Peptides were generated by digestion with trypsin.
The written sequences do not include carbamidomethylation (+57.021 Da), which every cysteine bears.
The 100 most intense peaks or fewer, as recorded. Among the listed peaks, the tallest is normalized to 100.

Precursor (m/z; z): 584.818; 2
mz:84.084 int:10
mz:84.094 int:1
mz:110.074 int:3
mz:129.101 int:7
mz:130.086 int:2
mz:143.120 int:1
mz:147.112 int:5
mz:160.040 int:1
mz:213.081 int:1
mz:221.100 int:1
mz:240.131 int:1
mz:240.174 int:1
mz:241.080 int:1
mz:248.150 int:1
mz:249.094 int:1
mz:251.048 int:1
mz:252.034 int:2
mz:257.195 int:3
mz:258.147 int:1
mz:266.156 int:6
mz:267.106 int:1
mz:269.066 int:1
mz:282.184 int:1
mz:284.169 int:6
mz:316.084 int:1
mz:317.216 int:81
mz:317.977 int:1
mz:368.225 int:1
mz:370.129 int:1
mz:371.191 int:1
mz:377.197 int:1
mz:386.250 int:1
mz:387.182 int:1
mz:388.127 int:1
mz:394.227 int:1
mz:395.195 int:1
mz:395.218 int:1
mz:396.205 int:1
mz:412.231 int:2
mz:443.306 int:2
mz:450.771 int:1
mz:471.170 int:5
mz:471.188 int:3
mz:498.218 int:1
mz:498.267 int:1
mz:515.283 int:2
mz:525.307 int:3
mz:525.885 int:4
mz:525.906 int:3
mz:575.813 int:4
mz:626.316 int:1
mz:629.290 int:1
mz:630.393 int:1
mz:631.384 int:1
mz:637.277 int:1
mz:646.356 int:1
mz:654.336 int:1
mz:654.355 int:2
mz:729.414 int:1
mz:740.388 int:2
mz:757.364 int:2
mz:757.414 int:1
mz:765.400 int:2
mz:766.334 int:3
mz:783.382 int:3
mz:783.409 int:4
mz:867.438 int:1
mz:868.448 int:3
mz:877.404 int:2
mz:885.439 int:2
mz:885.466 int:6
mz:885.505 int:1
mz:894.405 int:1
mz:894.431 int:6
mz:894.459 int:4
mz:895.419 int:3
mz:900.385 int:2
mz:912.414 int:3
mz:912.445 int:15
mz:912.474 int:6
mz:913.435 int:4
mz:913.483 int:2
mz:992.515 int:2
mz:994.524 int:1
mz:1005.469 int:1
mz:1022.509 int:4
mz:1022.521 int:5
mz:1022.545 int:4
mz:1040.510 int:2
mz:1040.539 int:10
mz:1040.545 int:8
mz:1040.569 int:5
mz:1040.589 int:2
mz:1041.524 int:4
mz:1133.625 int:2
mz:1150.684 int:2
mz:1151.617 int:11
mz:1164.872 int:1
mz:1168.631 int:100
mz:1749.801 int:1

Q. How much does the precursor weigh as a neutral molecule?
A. 1167.621 Da. Working: subtract the proton mass 1.00728 from the m/z, then multiply by 2.

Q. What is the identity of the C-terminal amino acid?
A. K (lysine).

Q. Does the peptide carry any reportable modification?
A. No, there is none to report.

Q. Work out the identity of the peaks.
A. 147.11 -> y1 +K, 284.17 -> y2 +H, 412.23 -> y3 +Q, 525.31 -> y4 +L, 654.36 -> y5 +E, 783.41 -> y6 +E, 912.45 -> y7 +E, 1040.54 -> y8 +K, 257.20 -> b2 +KK, 515.28 -> b4 +EE, 258.15 -> b4++, 757.41 -> b6 +EL, 885.47 -> b7 +Q, 1022.52 -> b8 +H, 129.10 -> y1-H2O, 130.09 -> y1-NH3, 765.40 -> y6-H2O, 894.43 -> y7-H2O, 895.42 -> y7-NH3, 240.17 -> b2-NH3, 368.23 -> b3-H2O, 626.32 -> b5-H2O, 740.39 -> b6-NH3, 868.45 -> b7-NH3, 729.41 -> a6, 575.81 -> prec-H2O++, 1168.63 -> prec, 371.19 -> int ELQ, 110.07 -> immonium H

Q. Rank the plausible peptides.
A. KKEEELQHK - 99%

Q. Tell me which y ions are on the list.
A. y1, y2, y3, y4, y5, y6, y7 and y8.

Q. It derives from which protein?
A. Chaperone protein ClpB (DD776_01785, A0A496JEJ9, Helicobacter pylori), residues 508 to 516; it is shared, with other genes numbering 16.

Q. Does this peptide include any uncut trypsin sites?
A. 2, C-terminal to K1 and K2.